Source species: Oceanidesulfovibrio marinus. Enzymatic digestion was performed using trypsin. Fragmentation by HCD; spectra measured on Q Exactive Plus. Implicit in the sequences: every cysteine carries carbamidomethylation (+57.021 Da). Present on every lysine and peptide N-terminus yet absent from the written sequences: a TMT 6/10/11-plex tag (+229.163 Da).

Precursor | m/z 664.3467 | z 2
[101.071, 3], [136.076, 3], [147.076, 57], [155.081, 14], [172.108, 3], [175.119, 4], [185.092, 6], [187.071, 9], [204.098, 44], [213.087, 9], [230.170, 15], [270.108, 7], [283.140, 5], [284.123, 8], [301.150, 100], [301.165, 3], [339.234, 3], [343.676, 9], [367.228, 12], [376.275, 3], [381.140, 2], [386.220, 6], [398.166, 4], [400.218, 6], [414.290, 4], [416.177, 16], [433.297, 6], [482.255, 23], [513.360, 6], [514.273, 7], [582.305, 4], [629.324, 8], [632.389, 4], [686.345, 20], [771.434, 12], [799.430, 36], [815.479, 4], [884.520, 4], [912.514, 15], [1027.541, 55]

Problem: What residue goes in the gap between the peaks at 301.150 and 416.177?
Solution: The observed gap, 115.027, agrees with the residue mass of aspartate (D), 115.027.

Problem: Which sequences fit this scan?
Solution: HDFGLIDPGQ
Probability correct: 0.99

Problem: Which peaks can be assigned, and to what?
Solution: 101.07 immonium Q, 147.08 y1+, 155.08 PG internal, 185.09 DP-CO internal, 187.07 y2-NH3+, 204.10 y2+, 213.09 DP internal, 230.17 intact tag, 270.11 DPG internal, 283.14 y3-H2O+, 284.12 y3-NH3+, 301.15 y3+, 339.23 a1+, 367.23 b1+, 398.17 y4-H2O+, 400.22 b5++, 416.18 y4+, 482.26 b2+, 514.27 b7++, 582.31 b9-H2O++, 629.32 b3+, 686.35 b4+, 771.43 a5+, 799.43 b5+, 884.52 a6+, 912.51 b6+, 1027.54 b7+

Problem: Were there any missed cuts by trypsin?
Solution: The peptide contains none.

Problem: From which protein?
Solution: Ribosome hibernation promoting factor (raiA, A0A6P1ZEK0), residues 172 to 181.